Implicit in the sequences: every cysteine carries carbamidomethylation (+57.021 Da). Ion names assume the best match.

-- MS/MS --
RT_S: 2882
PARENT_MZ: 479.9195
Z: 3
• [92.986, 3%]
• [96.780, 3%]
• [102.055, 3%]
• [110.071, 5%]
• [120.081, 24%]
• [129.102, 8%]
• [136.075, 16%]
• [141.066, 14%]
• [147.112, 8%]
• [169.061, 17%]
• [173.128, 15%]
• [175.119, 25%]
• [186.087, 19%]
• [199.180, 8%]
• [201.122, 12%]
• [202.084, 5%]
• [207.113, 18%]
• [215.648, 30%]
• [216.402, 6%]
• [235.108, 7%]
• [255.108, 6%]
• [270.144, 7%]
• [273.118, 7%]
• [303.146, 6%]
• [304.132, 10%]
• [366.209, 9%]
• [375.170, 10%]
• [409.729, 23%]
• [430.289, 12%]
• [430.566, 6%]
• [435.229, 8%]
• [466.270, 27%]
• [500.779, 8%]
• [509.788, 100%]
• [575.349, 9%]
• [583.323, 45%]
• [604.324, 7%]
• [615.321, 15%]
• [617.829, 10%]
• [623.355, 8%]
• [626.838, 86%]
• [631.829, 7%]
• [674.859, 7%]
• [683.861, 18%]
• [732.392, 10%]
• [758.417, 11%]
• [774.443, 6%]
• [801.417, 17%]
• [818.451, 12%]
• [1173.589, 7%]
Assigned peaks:
| m/z | ion |
|---|---|
| 175.119 | y1+ |
| 430.289 | y3+ |
| 215.648 | y3++ |
| 366.209 | y6++ |
| 818.451 | y7+ |
| 409.729 | y7++ |
| 466.270 | y8++ |
| 509.788 | y9++ |
| 583.323 | y10++ |
| 626.838 | y11++ |
| 683.861 | y12++ |
| 186.087 | b2+ |
| 273.118 | b3+ |
| 615.321 | y5-NH3+ |
| 801.417 | y7-NH3+ |
| 500.779 | y9-H2O++ |
| 617.829 | y11-H2O++ |
| 674.859 | y12-H2O++ |
| 169.061 | b2-NH3+ |
| 255.108 | b3-H2O+ |
| 173.128 | internal-SL-CO |
| 201.122 | internal-SL |
| 202.084 | internal-NS |
| 207.113 | internal-SF-CO |
| 235.108 | internal-SF |
| 120.081 | imm F |
Candidate: ANSFSLSVSDVRR (prob. 0.99)
Mass error: -0.4 ppm | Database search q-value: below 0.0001 | Protein: Uncharacterized protein (TGME49_229640, S8F075) | Position in protein: 661-673 | Protein's organism: Toxoplasma gondii | Measured neutral mass: 1436.737 Da | Order not shown by the fragments: V8-D10, V11-R12

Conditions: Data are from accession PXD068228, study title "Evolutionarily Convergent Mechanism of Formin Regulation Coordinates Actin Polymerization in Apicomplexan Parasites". The analysed material came from Toxoplasma gondii ME49. Protein digestion was performed with trypsin. The instrument in this experiment was Orbitrap Eclipse.